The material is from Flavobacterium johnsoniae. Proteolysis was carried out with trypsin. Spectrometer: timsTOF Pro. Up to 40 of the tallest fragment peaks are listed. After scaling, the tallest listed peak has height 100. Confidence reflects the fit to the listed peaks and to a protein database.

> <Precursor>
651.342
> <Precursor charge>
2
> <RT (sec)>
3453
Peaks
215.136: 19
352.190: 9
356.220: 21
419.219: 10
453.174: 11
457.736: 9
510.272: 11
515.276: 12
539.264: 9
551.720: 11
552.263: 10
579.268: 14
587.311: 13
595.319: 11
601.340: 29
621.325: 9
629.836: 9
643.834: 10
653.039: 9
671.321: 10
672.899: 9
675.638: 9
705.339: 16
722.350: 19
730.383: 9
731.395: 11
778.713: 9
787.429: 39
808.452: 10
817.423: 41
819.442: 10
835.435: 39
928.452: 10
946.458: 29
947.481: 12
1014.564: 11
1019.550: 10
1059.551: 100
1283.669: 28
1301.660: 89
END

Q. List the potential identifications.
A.
#1 EILESELFGHK, 0.99

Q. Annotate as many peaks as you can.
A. a2 (215.136); b3 (356.220); y5 (601.340); y6 (730.383); y7 (817.423); y8-H2O (928.452); y8 (946.458); y9 (1059.551)

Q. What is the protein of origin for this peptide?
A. Sigma-54-dependent Fis family transcriptional regulator (BKM63_11045, A0A1J7BU88), residues 206 to 216 (not unique: other genes encoding it, 1).

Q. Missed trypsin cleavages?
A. No site was missed.